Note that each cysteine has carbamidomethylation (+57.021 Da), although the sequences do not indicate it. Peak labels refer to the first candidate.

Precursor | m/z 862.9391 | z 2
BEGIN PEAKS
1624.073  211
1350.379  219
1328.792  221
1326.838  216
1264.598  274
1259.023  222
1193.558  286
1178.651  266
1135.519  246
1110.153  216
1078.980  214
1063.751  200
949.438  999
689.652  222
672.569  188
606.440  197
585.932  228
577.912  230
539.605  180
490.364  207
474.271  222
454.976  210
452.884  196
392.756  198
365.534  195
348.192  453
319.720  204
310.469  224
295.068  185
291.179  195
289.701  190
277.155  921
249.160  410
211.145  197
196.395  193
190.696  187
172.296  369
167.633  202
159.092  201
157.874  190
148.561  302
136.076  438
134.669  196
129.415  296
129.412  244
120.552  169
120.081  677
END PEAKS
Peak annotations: y7+ = 949.438 | y9+ +ML = 1193.558 | y10+ +A = 1264.598 | b2+ +YL = 277.155 | b3+ +A = 348.192 | a2+ = 249.160 | imm Y = 136.076 | imm W = 159.092
Likeliest peptide: YLAIAMLPCSMLWR (0.90)
Molecular formula: C79H125N19O18S3; Monoisotopic mass: 1723.8612 Da; Precursor error: +1.4 ppm; Share of listed intensity explained: 31%; Backbone bonds with an ion: 5 of 13; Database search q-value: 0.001; Neutral mass: 1723.864 Da; Order taken from the database: Y1-L2, M6-L7, P8-R14

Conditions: Digested with trypsin. Acquired on Q Exactive.